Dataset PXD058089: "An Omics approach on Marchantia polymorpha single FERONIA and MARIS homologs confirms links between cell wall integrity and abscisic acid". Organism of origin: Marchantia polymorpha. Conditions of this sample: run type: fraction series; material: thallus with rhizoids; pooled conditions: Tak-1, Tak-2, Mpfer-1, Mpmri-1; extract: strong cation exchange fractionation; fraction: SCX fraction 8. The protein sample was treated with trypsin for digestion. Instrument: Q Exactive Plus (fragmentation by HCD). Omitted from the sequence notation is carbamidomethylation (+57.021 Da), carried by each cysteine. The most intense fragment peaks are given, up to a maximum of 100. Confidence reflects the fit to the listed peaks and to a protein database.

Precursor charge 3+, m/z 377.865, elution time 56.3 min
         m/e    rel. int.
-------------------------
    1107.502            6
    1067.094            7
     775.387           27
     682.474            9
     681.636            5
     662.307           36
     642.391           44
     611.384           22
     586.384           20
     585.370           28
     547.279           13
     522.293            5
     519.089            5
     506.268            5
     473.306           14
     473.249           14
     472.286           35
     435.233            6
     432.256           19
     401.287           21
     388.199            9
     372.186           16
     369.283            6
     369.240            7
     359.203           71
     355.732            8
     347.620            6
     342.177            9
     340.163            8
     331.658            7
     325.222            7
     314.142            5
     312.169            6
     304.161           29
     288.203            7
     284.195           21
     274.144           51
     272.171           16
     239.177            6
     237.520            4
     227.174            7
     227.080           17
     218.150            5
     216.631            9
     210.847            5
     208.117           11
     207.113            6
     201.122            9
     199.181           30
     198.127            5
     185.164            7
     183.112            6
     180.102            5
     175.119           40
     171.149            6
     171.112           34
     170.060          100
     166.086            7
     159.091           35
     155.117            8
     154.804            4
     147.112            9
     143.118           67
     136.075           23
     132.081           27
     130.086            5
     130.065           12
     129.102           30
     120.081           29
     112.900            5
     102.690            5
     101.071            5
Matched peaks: {"y1": 175.119, "y2": 304.161, "y3": 432.256, "y3(2+)": 216.631, "y4": 547.279, "y4(2+)": 274.144, "y5": 662.307, "y5(2+)": 331.658, "y6": 775.387, "y6(2+)": 388.199, "y8(2+)": 473.249, "y3-17(2+)": 208.117, "precursor-17(3+)": 372.186, "internal GLL": 284.195, "imm W": 159.091}
Best hit: WGLLDDKER
Match probability: 99%
PTMs: none
Explained intensity: 28%
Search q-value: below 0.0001